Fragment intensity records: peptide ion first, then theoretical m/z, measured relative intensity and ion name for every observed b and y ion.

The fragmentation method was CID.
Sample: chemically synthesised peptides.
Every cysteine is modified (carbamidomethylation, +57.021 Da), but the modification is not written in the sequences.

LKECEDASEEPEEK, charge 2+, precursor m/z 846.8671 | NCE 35
242.186: 34 b2+, 276.155: 117 y2+, 371.229: 117 b3+, 405.198: 37 y3+, 424.188: 1 y7++,
467.203: 13 b8++, 502.251: 1000 y4+, 517.220: 13 y9++, 531.260: 29 b4+, 596.245: 11 b10++,
631.293: 309 y5+, 660.302: 137 b5+, 709.293: 8 b12++, 760.336: 161 y6+, 773.814: 39 b13++,
775.329: 362 b6+, 790.325: 300 y13++, 918.405: 550 y8+, 933.398: 88 b8+, 1033.432: 327 y9+,
1062.441: 341 b9+, 1162.475: 152 y10+, 1191.483: 897 b10+, 1288.536: 12 b11+, 1322.505: 342 y11+,
1417.579: 233 b12+, 1451.548: 553 y12+, 1546.621: 136 b13+

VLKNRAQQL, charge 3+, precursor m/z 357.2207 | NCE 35
132.102: 77 y1+, 171.131: 1 b3++, 213.160: 73 b2+, 228.152: 1 b4++, 260.160: 23 y2+,
306.203: 12 b5++, 308.182: 31 y5++, 341.255: 9 b3+, 388.219: 4 y3+, 405.751: 110 b7++,
429.251: 112 y7++, 455.298: 10 b4+, 459.256: 4 y4+, 469.780: 1000 b8++, 485.793: 252 y8++,
682.436: 2 b6+, 729.400: 1 y6+

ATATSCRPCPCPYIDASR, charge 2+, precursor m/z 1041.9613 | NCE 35
333.188: 313 y3+, 345.177: 6 b4+, 432.209: 18 b5+, 448.215: 53 y4+, 503.216: 7 b9++,
551.742: 9 b10++, 561.299: 21 y5+, 592.240: 16 b6+, 668.295: 22 y11++, 724.362: 20 y6+,
746.345: 59 y12++, 748.341: 198 b7+, 761.815: 42 b13++, 818.357: 21 b14++, 821.415: 202 y7+,
826.361: 55 y13++, 845.393: 23 b8+, 869.877: 61 y14++, 911.389: 51 b16++, 920.400: 9 y15++,
954.906: 12 b17++, 955.919: 84 y16++, 981.446: 43 y8+, 1005.424: 163 b9+, 1006.443: 112 y17++,
1078.499: 217 y9+, 1102.477: 19 b10+, 1238.529: 25 y10+, 1262.507: 144 b11+, 1335.582: 667 y11+,
1359.560: 7 b12+, 1491.683: 2 y12+, 1522.624: 57 b13+, 1635.708: 102 b14+, 1651.714: 2 y13+,
1738.746: 8 y14+, 1750.735: 1000 b15+, 1821.772: 23 b16+, 1839.793: 1 y15+, 1908.804: 52 b17+

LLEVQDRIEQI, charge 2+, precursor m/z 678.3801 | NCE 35
227.175: 61 b2+, 260.160: 83 y2+, 356.218: 77 b3+, 389.203: 45 y3+, 451.241: 3 y7++,
455.286: 65 b4+, 484.282: 26 b8++, 500.775: 7 y8++, 502.287: 31 y4+, 548.803: 91 b9++,
565.296: 49 y9++, 583.345: 45 b5+, 612.833: 1000 b10++, 621.838: 31 y10++, 658.388: 49 y5+,
698.372: 25 b6+, 773.415: 121 y6+, 854.473: 102 b7+, 901.474: 198 y7+, 967.557: 340 b8+,
1000.542: 126 y8+, 1096.600: 477 b9+, 1129.585: 155 y9+, 1224.658: 35 b10+, 1242.669: 4 y10+

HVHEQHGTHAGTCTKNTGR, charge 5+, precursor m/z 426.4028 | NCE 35
175.119: 48 y1+, 192.447: 16 y5+++, 211.103: 21 b5+++, 224.119: 38 y4++, 226.129: 19 y6+++,
232.140: 147 y2+, 237.135: 256 b2+, 252.122: 176 b4++, 275.797: 19 b7+++, 279.473: 50 y7+++,
288.167: 27 y5++, 313.156: 36 y8+++, 316.151: 513 b5++, 332.163: 106 y9+++, 333.188: 376 y3+,
338.690: 94 y6++, 355.165: 873 b9+++, 374.194: 81 b3+, 378.844: 514 b10+++, 384.680: 294 b6++,
397.852: 318 b11+++, 401.528: 259 y11+++, 413.191: 178 b7++, 431.534: 35 b12+++, 435.211: 317 y12+++,
447.231: 954 y4+, 454.218: 564 y13+++, 463.715: 84 b8++, 469.230: 432 y8++, 484.878: 294 b13+++,
497.740: 682 y9++, 499.904: 1000 y14+++, 503.236: 403 b4+, 518.560: 135 b14+++, 532.244: 487 b9++,
533.259: 984 y10++, 561.259: 66 b15+++, 567.763: 113 b10++, 575.326: 88 y5+, 599.273: 21 b16+++,
631.291: 35 y17+++, 631.295: 35 b5+, 632.955: 23 b17+++, 646.798: 20 b12++, 651.963: 50 b18+++,
652.312: 50 y12++, 664.314: 18 y18+++, 726.813: 76 b13++, 749.352: 15 y14++, 768.354: 116 b6+,
777.337: 23 b14++, 836.404: 15 y7+, 994.473: 25 y9+

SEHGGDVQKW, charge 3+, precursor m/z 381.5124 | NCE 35
167.100: 1 y2++, 205.097: 145 y1+, 206.085: 27 b4++, 217.082: 32 b2+, 231.129: 96 y3++,
234.596: 28 b5++, 280.663: 304 y4++, 292.109: 241 b6++, 333.192: 217 y2+, 338.177: 32 y5++,
341.643: 385 b7++, 354.141: 43 b3+, 395.198: 9 y7++, 405.672: 51 b8++, 411.162: 12 b4+,
461.251: 1000 y3+, 463.728: 107 y8++, 468.184: 40 b5+, 469.720: 124 b9++, 528.249: 49 y9++,
560.319: 122 y4+, 583.211: 359 b6+, 675.346: 6 y5+, 682.279: 72 b7+, 810.338: 62 b8+

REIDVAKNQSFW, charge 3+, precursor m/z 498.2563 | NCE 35
200.121: 3 b3++, 205.097: 1000 y1+, 257.635: 4 b4++, 286.151: 9 b2+, 307.169: 19 b5++,
342.687: 120 b6++, 352.166: 258 y2+, 399.235: 41 b3+, 405.201: 26 y6++, 406.735: 88 b7++,
439.198: 79 y3+, 440.719: 108 y7++, 463.756: 31 b8++, 490.253: 30 y8++, 514.262: 114 b4+,
527.786: 274 b9++, 567.256: 11 y4+, 571.302: 514 b10++, 604.309: 6 y10++, 613.330: 282 b5+,
668.830: 4 y11++, 681.299: 78 y5+, 684.367: 288 b6+, 809.394: 102 y6+, 812.462: 4 b7+,
880.431: 34 y7+, 926.505: 2 b8+, 979.500: 1 y8+, 1094.526: 1 y9+, 1141.596: 1 b10+

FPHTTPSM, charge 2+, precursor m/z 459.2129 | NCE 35
150.058: 322 y1+, 237.090: 174 y2+, 242.121: 3 b4++, 245.128: 59 b2+, 334.143: 1000 y3+,
337.152: 10 y6++, 341.171: 49 b6++, 382.187: 98 b3+, 384.687: 227 b7++, 435.191: 133 y4+,
483.235: 89 b4+, 536.238: 31 y5+, 584.283: 741 b5+, 673.297: 42 y6+, 681.336: 68 b6+,
768.367: 849 b7+, 770.350: 34 y7+

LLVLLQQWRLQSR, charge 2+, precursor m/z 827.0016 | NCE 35
262.151: 212 y2+, 326.244: 977 b3+, 390.210: 229 y3+, 423.241: 69 y6++, 439.328: 599 b4+,
487.270: 112 y7++, 503.294: 1000 y4+, 551.299: 254 y8++, 552.412: 434 b5+, 575.858: 114 b9++,
607.841: 253 y9++, 632.400: 104 b10++, 659.395: 165 y5+, 664.383: 472 y10++, 680.471: 265 b6+,
696.430: 702 b11++, 713.917: 372 y11++, 770.460: 519 y12++, 808.529: 374 b7+, 845.474: 253 y6+,
973.533: 218 y7+, 994.608: 145 b8+, 1101.591: 123 y8+, 1150.709: 620 b9+, 1214.675: 162 y9+,
1263.794: 176 b10+, 1327.759: 58 y10+, 1391.852: 234 b11+, 1426.828: 19 y11+, 1478.884: 505 b12+

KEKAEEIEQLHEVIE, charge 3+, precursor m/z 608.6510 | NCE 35
229.142: 2 b4++, 258.145: 2 b2+, 261.145: 60 y2+, 293.663: 1 b5++, 358.185: 2 b6++,
360.213: 1 y3+, 370.203: 2 y6++, 386.240: 1 b3+, 414.727: 6 b7++, 434.232: 4 y7++,
457.277: 5 b4+, 479.248: 22 b8++, 489.255: 56 y4+, 498.753: 3 y8++, 543.277: 6 b9++,
555.295: 6 y9++, 586.320: 12 b5+, 599.819: 80 b10++, 626.314: 7 y5+, 668.349: 23 b11++,
684.338: 3 y11++, 715.362: 9 b6+, 732.870: 37 b12++, 739.398: 8 y6+, 782.404: 642 b13++,
828.446: 8 b7+, 838.946: 1000 b14++, 848.425: 26 y14++, 867.457: 9 y7+, 957.489: 6 b8+,
996.500: 6 y8+, 1085.547: 1 b9+, 1109.584: 1 y9+, 1198.631: 1 b10+, 1238.626: 1 y10+,
1335.690: 1 b11+, 1464.733: 1 b12+